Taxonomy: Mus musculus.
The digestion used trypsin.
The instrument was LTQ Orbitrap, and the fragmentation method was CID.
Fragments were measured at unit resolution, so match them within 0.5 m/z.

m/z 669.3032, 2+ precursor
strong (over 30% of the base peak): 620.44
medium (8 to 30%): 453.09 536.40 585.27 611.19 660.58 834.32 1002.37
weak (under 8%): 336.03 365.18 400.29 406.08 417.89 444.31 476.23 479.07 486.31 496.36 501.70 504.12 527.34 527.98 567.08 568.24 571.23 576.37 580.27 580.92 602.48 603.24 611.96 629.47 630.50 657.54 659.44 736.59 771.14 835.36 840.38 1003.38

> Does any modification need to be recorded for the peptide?
Yes; phosphorylation on S3 and phosphorylation on S9.

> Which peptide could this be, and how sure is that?
APS(ph)PAPAVS(ph)PKR
Match confidence: almost certain

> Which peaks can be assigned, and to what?
y3: 400.29
y4: 567.08
y7: 834.32
y9: 1002.37
y9(2+): 501.70
y10(2+): 585.27
b3: 336.03
b5: 504.12
b8: 771.14
y10-H3PO4(2+): 536.40
b5-H3PO4: 406.08
b9-H3PO4: 840.38
y8(2+) or y9-H3PO4(2+): 453.09
precursor-H3PO4(2+): 620.44
y7 M+1: 835.36
y9 M+1: 1003.38

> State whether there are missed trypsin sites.
The chain stayed uncut after K11, which makes 1.